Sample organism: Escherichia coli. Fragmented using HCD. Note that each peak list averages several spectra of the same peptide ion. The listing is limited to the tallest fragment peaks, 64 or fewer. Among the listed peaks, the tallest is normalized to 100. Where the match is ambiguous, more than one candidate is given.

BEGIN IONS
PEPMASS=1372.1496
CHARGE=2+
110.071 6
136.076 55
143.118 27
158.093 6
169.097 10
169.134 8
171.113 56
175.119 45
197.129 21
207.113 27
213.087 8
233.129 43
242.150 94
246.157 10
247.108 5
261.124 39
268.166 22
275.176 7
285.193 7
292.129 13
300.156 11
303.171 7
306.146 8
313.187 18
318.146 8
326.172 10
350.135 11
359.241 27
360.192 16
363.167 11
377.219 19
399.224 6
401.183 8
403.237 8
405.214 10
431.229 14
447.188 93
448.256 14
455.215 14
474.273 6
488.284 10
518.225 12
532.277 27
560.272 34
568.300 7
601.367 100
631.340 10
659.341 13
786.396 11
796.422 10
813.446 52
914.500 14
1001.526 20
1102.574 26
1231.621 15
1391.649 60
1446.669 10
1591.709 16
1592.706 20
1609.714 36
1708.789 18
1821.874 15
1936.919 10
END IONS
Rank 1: GLAYAPYADLVW[Dioxidation]C[Carbamidomethyl]ETSTPDLELAR, near certain
Modifications: dioxidation on W12 and carbamidomethylation on C13; Elemental formula: C122H183N29O41S; Matched intensity: 79%; From protein: Isocitrate lyase (aceA, P0A9G6); Order taken from the database: G1-L2, A5-D9, P18-D19
Matched peaks: y1 (175.119), y2 (246.157), y3 (359.241), y4 (488.284), y5 (601.367), y7 (813.446), y8 (914.500), y9 (1001.526), y10 (1102.574), y11 (1231.621), y12 (1391.649), y13 (1609.714), y14 (1708.789), y15 (1821.874), b2 (171.113), b3 (242.150), b4 (405.214), y1-NH3 (158.093), y7-NH3 (796.422), y13-H2O (1591.709), y13-NH3 (1592.706), a2 (143.118), a4 (377.219), internal AP (169.097), internal PD (213.087), internal PY-CO (233.129), internal PY (261.124), internal ADL (300.156), internal AYA (306.146), internal VW[Dioxidation] (318.146), internal PDL (326.172), internal YAD (350.135), internal ADLV (399.224), internal LVW[Dioxidation] (431.229), internal PYAD (447.188), internal PDLE (455.215), internal PYADL (560.272), internal PDLEL (568.300), internal PYADLV (659.341), immonium Y (136.076)